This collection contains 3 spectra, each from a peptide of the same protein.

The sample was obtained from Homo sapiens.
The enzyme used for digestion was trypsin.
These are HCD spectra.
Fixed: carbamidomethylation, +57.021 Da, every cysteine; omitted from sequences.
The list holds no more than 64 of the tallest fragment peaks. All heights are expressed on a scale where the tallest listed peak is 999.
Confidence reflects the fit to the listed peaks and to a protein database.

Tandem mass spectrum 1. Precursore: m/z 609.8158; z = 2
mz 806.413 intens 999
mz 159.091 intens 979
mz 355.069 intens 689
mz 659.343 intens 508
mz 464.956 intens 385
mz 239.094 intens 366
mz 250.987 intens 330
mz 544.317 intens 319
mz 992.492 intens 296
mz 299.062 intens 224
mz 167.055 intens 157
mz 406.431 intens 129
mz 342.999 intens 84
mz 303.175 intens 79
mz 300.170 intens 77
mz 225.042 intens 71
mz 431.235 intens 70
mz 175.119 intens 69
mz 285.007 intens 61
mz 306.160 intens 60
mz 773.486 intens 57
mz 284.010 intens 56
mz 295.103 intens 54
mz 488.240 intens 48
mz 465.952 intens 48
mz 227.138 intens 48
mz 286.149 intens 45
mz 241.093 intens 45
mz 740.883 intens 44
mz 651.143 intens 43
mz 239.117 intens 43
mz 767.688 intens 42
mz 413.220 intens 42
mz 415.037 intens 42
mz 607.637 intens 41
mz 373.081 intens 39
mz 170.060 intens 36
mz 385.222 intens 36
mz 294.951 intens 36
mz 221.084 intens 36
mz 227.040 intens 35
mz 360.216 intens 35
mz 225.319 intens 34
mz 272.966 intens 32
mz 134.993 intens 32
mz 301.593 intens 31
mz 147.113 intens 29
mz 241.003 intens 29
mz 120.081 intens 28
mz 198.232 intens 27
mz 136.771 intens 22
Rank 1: (ac)-ALWFDLQQR
Probability: 0.99
Explained peaks:
806.413: y6
159.091: W immonium
659.343: y5
544.317: y4
992.492: y7
303.175: y2
300.170: internal-LW
431.235: y3
175.119: y1
488.240: y7-NH3^2+
227.138: b2
286.149: y2-NH3
413.220: b3
385.222: a3
120.081: F immonium

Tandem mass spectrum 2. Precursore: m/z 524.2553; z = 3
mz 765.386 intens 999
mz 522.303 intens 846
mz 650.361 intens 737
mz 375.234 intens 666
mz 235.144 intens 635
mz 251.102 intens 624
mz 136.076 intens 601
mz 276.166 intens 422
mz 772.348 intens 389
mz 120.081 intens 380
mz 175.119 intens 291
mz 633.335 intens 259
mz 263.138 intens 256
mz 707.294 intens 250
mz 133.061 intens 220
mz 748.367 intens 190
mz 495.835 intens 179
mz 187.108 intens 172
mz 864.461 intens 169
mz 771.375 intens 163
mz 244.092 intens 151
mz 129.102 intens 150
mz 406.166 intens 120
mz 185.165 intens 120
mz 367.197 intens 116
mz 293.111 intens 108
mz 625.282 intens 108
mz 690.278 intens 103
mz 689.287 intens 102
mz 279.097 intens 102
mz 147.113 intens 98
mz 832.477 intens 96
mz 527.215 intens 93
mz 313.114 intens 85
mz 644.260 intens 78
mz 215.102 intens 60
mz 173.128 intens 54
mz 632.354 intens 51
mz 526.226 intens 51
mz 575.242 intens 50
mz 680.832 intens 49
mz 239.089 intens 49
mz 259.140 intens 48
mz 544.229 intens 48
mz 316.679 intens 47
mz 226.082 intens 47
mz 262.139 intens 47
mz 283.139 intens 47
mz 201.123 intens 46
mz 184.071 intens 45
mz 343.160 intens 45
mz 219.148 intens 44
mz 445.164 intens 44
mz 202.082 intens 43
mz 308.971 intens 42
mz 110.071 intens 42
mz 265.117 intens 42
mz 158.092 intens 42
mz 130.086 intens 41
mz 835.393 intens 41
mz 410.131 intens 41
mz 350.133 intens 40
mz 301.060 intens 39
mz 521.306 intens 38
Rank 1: VYEGGSNVDQFVTR
Probability: 0.99
Explained peaks:
765.386: y6
522.303: y4
650.361: y5
375.234: y3
235.144: a2
136.076: Y immonium
276.166: y2
120.081: F immonium
175.119: y1
633.335: y5-NH3
263.138: b2
707.294: b7
748.367: y6-NH3
187.108: internal-VD-CO
864.461: y7
244.092: internal-DQ
293.111: internal-YE
689.287: b7-H2O
215.102: internal-VD
173.128: internal-VT-CO
632.354: y5-H2O
575.242: b6-H2O
259.140: y2-NH3
316.679: y5-H2O^2+
201.123: internal-VT
184.071: internal-SN-H2O
343.160: internal-VDQ
202.082: internal-SN
265.117: internal-YE-CO
158.092: y1-NH3
350.133: internal-YEG

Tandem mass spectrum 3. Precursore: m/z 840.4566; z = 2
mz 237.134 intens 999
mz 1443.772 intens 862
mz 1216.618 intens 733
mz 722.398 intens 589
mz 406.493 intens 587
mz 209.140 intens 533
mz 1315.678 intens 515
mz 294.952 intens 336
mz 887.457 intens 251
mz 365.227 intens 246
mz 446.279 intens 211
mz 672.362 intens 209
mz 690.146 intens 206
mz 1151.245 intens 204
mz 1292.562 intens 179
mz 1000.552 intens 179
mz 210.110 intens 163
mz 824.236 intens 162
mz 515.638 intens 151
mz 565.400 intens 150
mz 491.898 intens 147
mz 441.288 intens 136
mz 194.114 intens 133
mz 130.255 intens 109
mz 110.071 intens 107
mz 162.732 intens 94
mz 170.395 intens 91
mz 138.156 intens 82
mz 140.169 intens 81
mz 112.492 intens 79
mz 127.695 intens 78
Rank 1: HVKVDTLSQPEALSR
Probability: 0.99
Explained peaks:
237.134: b2
1443.772: y13
1216.618: y11
722.398: y13^2+
209.140: a2
1315.678: y12
887.457: y8
365.227: b3
446.279: y4
672.362: y6
1000.552: y9
110.071: H immonium

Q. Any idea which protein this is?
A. N-terminal EF-hand calcium-binding protein 2 (NECAB2, Q7Z6G3).

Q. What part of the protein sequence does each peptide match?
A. VYEGGSNVDQFVTR (154-167), ALWFDLQQR (266-274), HVKVDTLSQPEALSR (359-373).

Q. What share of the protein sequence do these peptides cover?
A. Covered: 38 of 386 residues = 10%.